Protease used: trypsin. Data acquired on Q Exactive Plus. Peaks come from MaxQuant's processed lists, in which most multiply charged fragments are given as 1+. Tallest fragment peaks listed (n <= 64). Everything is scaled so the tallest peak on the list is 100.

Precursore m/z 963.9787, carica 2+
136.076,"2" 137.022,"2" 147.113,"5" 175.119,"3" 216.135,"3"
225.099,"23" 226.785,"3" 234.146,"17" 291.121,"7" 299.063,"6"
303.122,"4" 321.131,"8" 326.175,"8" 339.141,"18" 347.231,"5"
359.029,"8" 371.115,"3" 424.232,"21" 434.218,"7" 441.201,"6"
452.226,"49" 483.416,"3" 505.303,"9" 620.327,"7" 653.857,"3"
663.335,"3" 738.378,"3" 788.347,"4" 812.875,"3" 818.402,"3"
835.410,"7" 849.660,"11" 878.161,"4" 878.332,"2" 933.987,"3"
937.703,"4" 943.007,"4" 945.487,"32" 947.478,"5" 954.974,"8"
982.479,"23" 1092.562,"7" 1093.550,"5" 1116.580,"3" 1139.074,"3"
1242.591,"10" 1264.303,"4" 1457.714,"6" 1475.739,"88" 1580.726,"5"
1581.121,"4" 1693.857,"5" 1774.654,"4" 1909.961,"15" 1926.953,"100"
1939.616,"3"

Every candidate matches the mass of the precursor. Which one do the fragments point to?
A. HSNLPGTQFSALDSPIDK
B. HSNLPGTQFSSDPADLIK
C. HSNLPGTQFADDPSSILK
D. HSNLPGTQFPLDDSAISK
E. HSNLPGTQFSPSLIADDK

D, which is HSNLPGTQFPLDDSAISK. Matched b and y ions stand at 10 for A, 10 for B, 10 for C, 16 for D and 10 for E.

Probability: 0.99
Fragment assignments:
- 147.11: y1
- 234.15: y2
- 347.23: y3
- 505.30: y5
- 620.33: y6
- 945.49: y9
- 1092.56: y10
- 1475.74: y14
- 738.38: y14^2+
- 225.10: b2
- 339.14: b3
- 452.23: b4
- 835.41: b8
- 982.48: b9
- 1580.73: b15
- 1693.86: b16
- 216.14: y2-H2O
- 1457.71: y14-H2O
- 321.13: b3-H2O
- 434.22: b4-H2O
- 424.23: a4
- 954.97: p-H2O^2+
- 1926.95: p
- 326.18: internal-PLD
- 441.20: internal-PLDD
- 1093.55: y10 M+1